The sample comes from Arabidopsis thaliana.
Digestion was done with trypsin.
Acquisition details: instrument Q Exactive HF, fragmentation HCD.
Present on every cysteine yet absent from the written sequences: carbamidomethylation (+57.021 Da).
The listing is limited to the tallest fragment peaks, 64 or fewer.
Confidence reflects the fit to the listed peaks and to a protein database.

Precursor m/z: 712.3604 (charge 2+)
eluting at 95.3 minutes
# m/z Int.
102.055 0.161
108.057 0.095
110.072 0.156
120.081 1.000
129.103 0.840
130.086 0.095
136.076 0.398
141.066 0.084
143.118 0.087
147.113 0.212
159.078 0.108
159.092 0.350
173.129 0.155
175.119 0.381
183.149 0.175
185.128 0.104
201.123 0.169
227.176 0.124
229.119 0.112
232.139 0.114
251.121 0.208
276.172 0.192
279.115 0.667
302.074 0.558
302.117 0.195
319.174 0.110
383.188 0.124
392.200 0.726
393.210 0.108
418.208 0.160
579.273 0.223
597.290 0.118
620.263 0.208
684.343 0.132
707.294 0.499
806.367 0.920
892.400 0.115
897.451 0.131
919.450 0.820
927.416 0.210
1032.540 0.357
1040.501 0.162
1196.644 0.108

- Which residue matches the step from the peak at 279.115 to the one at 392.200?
  gap=113.085; residue=leucine or isoleucine (L/I); residue mass=113.084

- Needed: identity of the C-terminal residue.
  Residue: arginine (R).

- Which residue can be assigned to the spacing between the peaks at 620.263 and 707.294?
  The match is serine (S): gap 87.031, residue mass 87.032.

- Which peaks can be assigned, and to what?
  175.119 → y1 +R
232.139 → y2 +G
319.174 → y3 +S
620.263 → y6 +GED
707.294 → y7 +S
806.367 → y8 +V
919.450 → y9 +I
1032.540 → y10 +L
279.115 → b2 +FM
392.200 → b3 +L
302.117 → y6-NH3 2+
251.121 → a2
227.176 → int(LL)
102.055 → imm. E
120.081 → imm. F

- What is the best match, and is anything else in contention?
  FMLLIVSGEDSGR
Assignment confidence: 90%

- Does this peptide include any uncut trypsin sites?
  It has none.